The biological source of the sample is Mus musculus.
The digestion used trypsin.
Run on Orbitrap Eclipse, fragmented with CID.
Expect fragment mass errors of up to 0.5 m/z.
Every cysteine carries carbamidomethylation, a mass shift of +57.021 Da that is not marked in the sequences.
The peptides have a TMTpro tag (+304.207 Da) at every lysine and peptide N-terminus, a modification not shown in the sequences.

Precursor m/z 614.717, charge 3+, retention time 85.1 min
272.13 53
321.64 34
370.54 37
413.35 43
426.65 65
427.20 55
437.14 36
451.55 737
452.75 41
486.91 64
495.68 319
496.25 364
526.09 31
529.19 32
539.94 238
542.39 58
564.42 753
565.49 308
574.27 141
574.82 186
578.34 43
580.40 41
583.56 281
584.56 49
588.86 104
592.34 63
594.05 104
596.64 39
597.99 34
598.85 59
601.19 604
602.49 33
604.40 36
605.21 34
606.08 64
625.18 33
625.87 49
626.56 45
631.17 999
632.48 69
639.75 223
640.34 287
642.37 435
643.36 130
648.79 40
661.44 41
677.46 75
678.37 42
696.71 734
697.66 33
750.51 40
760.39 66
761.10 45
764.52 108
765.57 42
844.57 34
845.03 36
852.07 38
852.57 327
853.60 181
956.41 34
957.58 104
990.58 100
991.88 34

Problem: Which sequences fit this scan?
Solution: HSIPLPESILK
Confidence: 0.99

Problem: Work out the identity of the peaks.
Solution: 564.42 y2, 677.46 y3, 764.52 y4, 990.58 y6, 496.25 y6²⁺, 601.19 y8²⁺, 642.37 b3, 852.57 b5, 539.94 b7²⁺, 583.56 b8²⁺, 640.34 b9²⁺, 696.71 b10²⁺, 574.27 b8-H2O²⁺, 565.49 y2 M+1, 643.36 b3 M+1, 678.37 y3 M+1, 765.57 y4 M+1, 853.60 b5 M+1

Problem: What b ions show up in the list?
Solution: b3, b5, b7, b8, b9 and b10.

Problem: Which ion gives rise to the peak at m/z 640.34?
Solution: The m/z 640.34 peak is b9²⁺, meaning the first 9 residues (HSIPLPESI), charge 2+.

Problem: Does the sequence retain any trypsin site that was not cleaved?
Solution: There are none.

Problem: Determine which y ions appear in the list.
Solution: y2, y3, y4, y6 and y8.